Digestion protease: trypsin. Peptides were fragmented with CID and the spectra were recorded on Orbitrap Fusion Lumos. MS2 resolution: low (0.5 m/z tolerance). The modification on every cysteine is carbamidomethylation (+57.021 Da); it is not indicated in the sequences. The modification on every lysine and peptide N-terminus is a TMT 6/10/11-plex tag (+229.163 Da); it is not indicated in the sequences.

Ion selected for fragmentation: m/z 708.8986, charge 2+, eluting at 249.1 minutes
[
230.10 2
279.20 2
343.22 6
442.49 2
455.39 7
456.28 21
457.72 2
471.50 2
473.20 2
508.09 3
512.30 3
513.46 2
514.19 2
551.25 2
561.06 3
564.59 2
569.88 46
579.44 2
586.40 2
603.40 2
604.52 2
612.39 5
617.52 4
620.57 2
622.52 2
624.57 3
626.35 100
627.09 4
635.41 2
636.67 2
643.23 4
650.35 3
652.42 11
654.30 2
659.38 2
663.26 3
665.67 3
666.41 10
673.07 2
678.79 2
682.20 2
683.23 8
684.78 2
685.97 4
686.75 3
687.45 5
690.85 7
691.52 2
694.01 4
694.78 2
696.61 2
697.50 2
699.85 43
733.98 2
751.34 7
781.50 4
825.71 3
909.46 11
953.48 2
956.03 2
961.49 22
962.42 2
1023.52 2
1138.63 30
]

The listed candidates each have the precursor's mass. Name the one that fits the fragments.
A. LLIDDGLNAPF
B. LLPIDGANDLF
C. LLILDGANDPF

(B)
Number of matched b and y ions: 6 for A, 13 for B and 6 for C.

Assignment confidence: almost certain, 99%
Ion assignments:
* 699.85 = precursor-H2O²⁺
* 1138.63 = b9
* 961.49 = y9
* 456.28 = b2
* 909.46 = b7
* 666.41 = b4
* 751.34 = y7
* 343.22 = b1
* 781.50 = b5
* 508.09 = y4
* 279.20 = y2
* 962.42 = y9+i